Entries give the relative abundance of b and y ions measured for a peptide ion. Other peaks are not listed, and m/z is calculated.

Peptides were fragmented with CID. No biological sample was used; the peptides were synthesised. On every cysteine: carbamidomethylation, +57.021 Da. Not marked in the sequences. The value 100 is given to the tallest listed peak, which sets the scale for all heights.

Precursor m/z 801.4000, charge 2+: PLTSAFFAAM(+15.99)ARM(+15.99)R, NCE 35
312.192 40 b3
322.154 25 y2
399.224 33 b4
470.261 81 b5
478.255 23 y3
493.239 16 y8++
549.293 20 y4
602.292 97 y10++
617.329 100 b6
696.328 82 y5
696.332 82 y12++
714.344 61 b13++
752.874 90 y13++
764.398 59 b7
767.365 50 y6
835.435 69 b8
838.402 25 y7
906.472 49 b9
985.471 18 y8
1053.507 19 b10
1124.544 27 b11
1132.539 10 y9
1203.576 40 y10
1280.646 53 b12
1290.608 6 y11
1391.656 3 y12
1427.681 73 b13
1504.740 2 y13

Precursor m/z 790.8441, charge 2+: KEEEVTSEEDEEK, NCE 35
258.145 13 b2
276.155 7 y2
387.187 22 b3
389.659 1 y6++
405.198 14 y3
516.230 11 b4
520.225 20 y4
615.298 21 b5
649.268 16 y5
653.270 1 b11++
662.275 2 y11++
716.346 16 b6
778.310 13 y6
803.378 4 b7
865.342 40 y7
932.421 10 b8
966.390 100 y8
1061.463 10 b9
1065.458 31 y9
1176.490 43 b10
1194.501 26 y10
1305.533 32 b11
1323.543 37 y11
1434.575 24 b12
1452.586 35 y12

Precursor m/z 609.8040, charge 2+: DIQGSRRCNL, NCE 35
229.118 1 b2
246.145 1 y2
329.169 1 b6++
357.177 1 b3
359.693 1 y5++
403.208 1 y6++
406.175 1 y3
407.220 2 b7++
414.198 1 b4
431.719 2 y7++
487.235 13 b8++
495.749 14 y8++
501.230 1 b5
552.291 100 y9++
562.277 2 y4
657.331 1 b6
718.378 1 y5
805.410 1 y6
813.433 1 b7
862.431 1 y7
973.463 4 b8
990.490 1 y8

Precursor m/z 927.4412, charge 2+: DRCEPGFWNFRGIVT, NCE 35
272.135 1 b2
332.218 1 y3
389.239 1 y4
432.166 1 b3
524.719 1 b8++
545.341 1 y5
561.209 11 b4
570.303 1 y9++
581.740 1 b9++
647.341 1 y11++
655.275 1 b10++
658.261 1 b5
692.409 2 y6
711.862 1 y12++
715.283 1 b6
733.325 4 b11++
761.836 2 b12++
791.877 1 y13++
806.452 2 y7
818.378 5 b13++
862.351 5 b7
869.928 100 y14++
992.531 3 y8
1048.431 3 b8
1139.600 1 y9
1162.474 3 b9
1196.621 1 y10
1293.674 27 y11
1309.542 1 b10
1422.716 1 y12
1465.643 1 b11
1522.664 1 b12
1582.747 2 y13
1635.749 1 b13
1734.817 1 b14

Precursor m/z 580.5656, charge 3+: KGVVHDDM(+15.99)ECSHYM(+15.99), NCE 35
166.053 4 y1
186.124 1 b2
261.163 4 b5++
277.107 1 y4++
285.192 2 b3
318.677 6 b6++
329.117 15 y2
357.123 2 y5++
376.190 11 b7++
384.261 5 b4
449.708 7 b8++
466.175 6 y3
495.162 10 y7++
514.229 9 b9++
521.319 20 b5
552.675 11 y8++
594.245 4 b10++
610.189 15 y9++
636.346 8 b6
637.761 5 b11++
678.718 11 y10++
706.290 22 b12++
713.238 16 y5
728.252 6 y11++
751.373 7 b7
777.786 8 y12++
787.822 75 b13++
806.297 100 y13++
842.281 9 y6
898.409 1 b8
989.316 8 y7
1027.451 1 b9
1104.343 5 y8
1187.482 1 b10
1219.370 3 y9
1274.514 1 b11
1356.429 1 y10
1455.497 1 y11